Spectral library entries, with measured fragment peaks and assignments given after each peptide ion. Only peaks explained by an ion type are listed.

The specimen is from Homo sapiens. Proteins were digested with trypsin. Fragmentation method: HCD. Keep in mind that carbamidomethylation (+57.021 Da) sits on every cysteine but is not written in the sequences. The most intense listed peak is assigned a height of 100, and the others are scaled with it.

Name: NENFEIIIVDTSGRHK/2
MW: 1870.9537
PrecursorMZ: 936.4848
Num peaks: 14
120.081 11 F immonium
216.098 18 a2
244.092 56 b2
358.133 41 b3
505.208 23 b4
634.245 60 b5
685.367 25 y6
747.328 28 b6
800.403 38 y7
899.462 59 y8
927.973 31 p-NH3(2+)
1012.548 87 y9
1125.634 100 y10
1367.760 39 y12
Conf.: 0.99

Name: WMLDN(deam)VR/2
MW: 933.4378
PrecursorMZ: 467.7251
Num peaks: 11
159.091 61 W immonium
175.118 18 y1
274.187 100 y2
290.131 27 a2
318.127 10 b2
389.215 12 y3
459.214 5 p-NH3(2+)
504.242 19 y4
599.312 3 y5-H2O
617.326 79 y5
748.367 62 y6
Conf.: 0.99

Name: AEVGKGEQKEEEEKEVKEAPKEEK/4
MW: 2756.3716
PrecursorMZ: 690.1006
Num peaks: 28
129.102 100 y1-H2O
147.113 15 y1
173.092 64 a2
201.087 83 b2
258.144 15 y2-H2O
276.155 21 y2
355.198 9 int(PKE)
405.198 9 y3
479.765 8 y8(2+)
529.299 9 y9(2+)
630.346 32 y5
640.083 11 y22(4+)
640.332 10 y22(4+) 13C
657.869 12 y11(2+)
686.342 16 b18(3+)
701.384 20 y6
722.386 10 y12(2+)
758.376 13 y19(3+)
801.075 11 y20(3+)
812.416 13 y7-H2O
820.082 32 y21(3+)
830.426 32 y7
841.891 8 b15-H2O(2+)
851.437 12 y14(2+)
853.104 22 y22(3+)
915.953 21 y15(2+)
958.524 12 y8
1137.064 11 y19(2+)
Conf.: 0.99

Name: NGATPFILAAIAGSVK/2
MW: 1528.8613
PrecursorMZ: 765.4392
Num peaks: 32
120.081 57 F immonium
129.103 13 y1-H2O
130.087 7 y1-NH3
147.113 14 y1
172.072 40 b2
173.093 11 int(AT)
212.103 8 int(GAT-H2O)
215.114 16 a3
217.134 15 int(PF-CO)
226.083 11 b3-NH3
230.114 12 int(GAT)
243.109 71 b3
245.129 25 int(PF)
326.147 18 b4-H2O
327.130 11 b4-NH3
344.157 32 b4
358.213 19 int(PFI)
390.235 11 y4
461.272 14 y5
471.298 8 int(PFIL)
542.333 8 int(PFILA)
574.358 10 y6
593.863 12 y12(2+)
613.371 18 int(PFILAA)
644.388 11 y13(2+)
645.393 22 y7
716.430 32 y8
829.515 43 y9
942.599 22 y10
1089.668 11 y11
1186.721 100 y12
1287.766 11 y13
Conf.: 0.99

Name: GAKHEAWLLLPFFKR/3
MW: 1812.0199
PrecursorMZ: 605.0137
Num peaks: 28
110.072 5 H immonium
120.081 3 b3-H2O(2+)
159.092 7 W immonium
175.119 10 y1
183.149 12 int(LP-CO)
211.143 4 int(LP)
217.133 3 y3-NH3(2+)
347.705 29 y5(2+)
390.689 5 b7(2+)
404.248 5 y6(2+)
447.234 19 b8(2+)
450.281 7 y3
494.769 3 b9-H2O(2+)
495.269 3 b9-NH3(2+)
503.777 19 b9(2+)
523.264 3 b5
560.323 5 b10(2+)
594.298 4 b6
597.350 10 y4
677.379 4 y5-NH3
694.403 100 y5
780.370 5 b7
807.490 17 y6
893.458 13 b8
920.573 14 y7
1006.545 15 b9
1119.627 3 b10
1120.629 4 b10 13C
Conf.: 0.99

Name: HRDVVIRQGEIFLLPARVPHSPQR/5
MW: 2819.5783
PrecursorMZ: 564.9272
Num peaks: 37
110.073 3 H immonium
120.082 24 F immonium
175.121 9 y1
226.120 3 int(PQ)
233.167 4 int(IF-CO)
261.162 4 int(IF)
277.143 3 b2-NH3
294.169 3 b2
325.201 7 int(PAR)
382.217 4 y10(3+)
383.206 3 y3-NH3
397.556 3 b10(3+)
400.234 10 y3
409.196 3 b3
424.271 4 int(PARV)
487.267 11 y4
524.296 3 y9(2+)
572.825 100 y10(2+)
587.316 3 b10-NH3(2+)
595.828 44 b10(2+)
620.361 2 y11-H2O(2+)
620.858 3 y11-NH3(2+)
629.368 15 y11(2+)
652.371 30 b11(2+)
658.384 4 int(PARVPH)
667.727 5 b17(3+)
685.909 10 y12(2+)
686.414 10 y12(2+) 13C
700.751 3 b18(3+)
717.397 3 b12-NH3(2+)
721.380 11 y6
725.905 51 b12(2+)
759.449 3 y13(2+)
782.448 30 b13(2+)
820.446 4 y7
838.990 4 b14(2+)
839.488 5 b14(2+) 13C
Conf.: 0.99